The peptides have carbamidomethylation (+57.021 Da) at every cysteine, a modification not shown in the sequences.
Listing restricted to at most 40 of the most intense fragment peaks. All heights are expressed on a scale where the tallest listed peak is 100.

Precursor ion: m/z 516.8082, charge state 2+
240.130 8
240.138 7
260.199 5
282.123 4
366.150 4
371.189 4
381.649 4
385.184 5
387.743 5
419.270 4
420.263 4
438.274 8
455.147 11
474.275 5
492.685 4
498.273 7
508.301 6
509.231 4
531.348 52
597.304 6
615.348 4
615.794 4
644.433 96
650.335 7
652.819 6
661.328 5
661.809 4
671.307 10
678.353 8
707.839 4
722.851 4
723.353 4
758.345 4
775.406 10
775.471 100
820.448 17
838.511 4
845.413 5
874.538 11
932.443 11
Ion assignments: 260.199 is y2 +LK | 531.348 is y5 +LSA | 644.433 is y6 +I | 775.471 is y7 +M | 874.538 is y8 +V | 615.348 is b6 | 240.138 is b3-H2O | 508.301 is parent-NH3^2
Likeliest peptide: GTVMILSALK - 0.99
Modifications: none; Elemental formula: C46H85N11O13S; Calculated mass: 1031.6049 Da; Intensity explained: 59%; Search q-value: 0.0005; Source protein: TatD-related deoxyribonuclease (Amuc_0988, B2UQT2); Order not fixed by the main ion series: G1-T2, S7-A8, L9-K10

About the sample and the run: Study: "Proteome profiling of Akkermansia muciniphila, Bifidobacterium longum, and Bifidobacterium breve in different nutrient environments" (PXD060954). Sample species: Akkermansia muciniphila ATCC BAA-835. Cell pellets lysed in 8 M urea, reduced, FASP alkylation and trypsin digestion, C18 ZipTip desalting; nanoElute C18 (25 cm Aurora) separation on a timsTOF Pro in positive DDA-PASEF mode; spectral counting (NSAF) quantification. The proteins were cleaved with trypsin. Data acquired on timsTOF Pro.